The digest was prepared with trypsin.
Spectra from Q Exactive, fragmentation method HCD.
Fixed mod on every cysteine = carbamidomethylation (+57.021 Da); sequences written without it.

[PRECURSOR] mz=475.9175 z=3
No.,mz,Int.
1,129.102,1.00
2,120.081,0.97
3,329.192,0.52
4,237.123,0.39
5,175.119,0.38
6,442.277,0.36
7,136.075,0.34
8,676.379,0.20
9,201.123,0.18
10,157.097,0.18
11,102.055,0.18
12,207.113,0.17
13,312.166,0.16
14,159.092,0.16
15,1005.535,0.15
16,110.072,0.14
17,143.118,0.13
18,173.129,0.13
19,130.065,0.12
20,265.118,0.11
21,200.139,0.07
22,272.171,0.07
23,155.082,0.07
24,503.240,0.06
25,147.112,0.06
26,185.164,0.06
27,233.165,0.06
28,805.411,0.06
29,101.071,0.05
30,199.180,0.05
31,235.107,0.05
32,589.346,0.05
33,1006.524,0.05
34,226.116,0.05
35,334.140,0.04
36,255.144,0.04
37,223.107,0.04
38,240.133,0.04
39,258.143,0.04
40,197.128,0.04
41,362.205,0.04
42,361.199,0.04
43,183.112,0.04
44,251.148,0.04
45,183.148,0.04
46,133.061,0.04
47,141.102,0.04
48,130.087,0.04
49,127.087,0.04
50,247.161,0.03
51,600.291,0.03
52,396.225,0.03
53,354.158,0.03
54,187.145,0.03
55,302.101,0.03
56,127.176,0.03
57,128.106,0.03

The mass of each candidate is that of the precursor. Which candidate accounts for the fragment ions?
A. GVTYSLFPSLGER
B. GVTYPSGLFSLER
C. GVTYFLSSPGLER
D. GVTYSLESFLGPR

D = GVTYSLESFLGPR. Tally of matched b and y ions: 5 for A, 4 for B, 4 for C and 10 for D.

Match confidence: 0.99
Fragment matches:
129.102,a(2)
120.081,imm F
329.192,y(3)
237.123,int TY-CO
175.119,y(1)
442.277,y(4)
136.075,imm Y
676.379,y(6)
201.123,int VT
157.097,b(2)
102.055,imm E
207.113,int SF-CO
312.166,y(3)-NH3
1005.535,y(9)
173.129,int VT-CO
265.118,int TY
272.171,y(2)
155.082,int GP
805.411,y(7)
235.107,int SF
589.346,y(5)
255.144,y(2)-NH3
240.133,b(3)-H2O
258.143,b(3)
183.112,int VT-H2O
127.087,int GP-CO